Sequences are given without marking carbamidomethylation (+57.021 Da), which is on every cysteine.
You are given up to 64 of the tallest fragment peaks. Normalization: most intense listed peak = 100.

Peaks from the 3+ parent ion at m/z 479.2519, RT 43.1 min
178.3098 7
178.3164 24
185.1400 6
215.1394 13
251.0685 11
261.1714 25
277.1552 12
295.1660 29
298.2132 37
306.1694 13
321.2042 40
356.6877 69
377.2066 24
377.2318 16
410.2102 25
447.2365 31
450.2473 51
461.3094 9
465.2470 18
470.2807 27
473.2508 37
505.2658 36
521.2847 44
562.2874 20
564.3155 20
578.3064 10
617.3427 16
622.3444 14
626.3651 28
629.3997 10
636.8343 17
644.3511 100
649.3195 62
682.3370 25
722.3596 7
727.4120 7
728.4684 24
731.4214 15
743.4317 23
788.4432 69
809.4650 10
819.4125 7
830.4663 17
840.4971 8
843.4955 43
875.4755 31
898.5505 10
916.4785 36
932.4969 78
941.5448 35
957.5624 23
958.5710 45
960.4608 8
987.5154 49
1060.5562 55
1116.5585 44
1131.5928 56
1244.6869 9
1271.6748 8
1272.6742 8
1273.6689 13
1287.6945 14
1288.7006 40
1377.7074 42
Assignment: FREALPGSGQARF
Posterior probability: 99%
Next best: none found
Elemental formula: C64H98N20O18 | Mass error: -2.0 ppm | Intensity explained: 55% | Source protein: Putative protein-lysine deacylase ABHD14B (ABHD14B, Q96IU4) | Protein positions: 21-33 | Precursor neutral mass: 1434.734 Da | Order taken from the database: none
Peak assignments: y(4) = 521.2847 | y(5) = 578.3064 | y(7) = 722.3596 | y(8) = 819.4125 | y(8)++ = 410.2102 | y(9) = 932.4969 | z(2) = 306.1694 | z(3) = 377.2066 | z(4) = 505.2658 | z(5) = 562.2874 | z(6) = 649.3195 | z(9) = 916.4785 | z(10) = 987.5154 | z(11) = 1116.5585 | z(12)++ = 636.8343 | b(5) = 617.3427 | c(2) = 321.2042 | c(3) = 450.2473 | c(6) = 731.4214 | c(7) = 788.4432 | c(8) = 875.4755 | c(10) = 1060.5562 | c(11) = 1131.5928 | c(12) = 1287.6945 | c(12)++ = 644.3511 | z(12)+H = 1273.6689 | prec-H2O+++ = 473.2508

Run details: Taxon: Homo sapiens. Sample details: method: Orbitrap Fusion Lumos, chymotrypsin digest, EThcD. The digesting enzyme was chymotrypsin. Dissociation method: EThcD.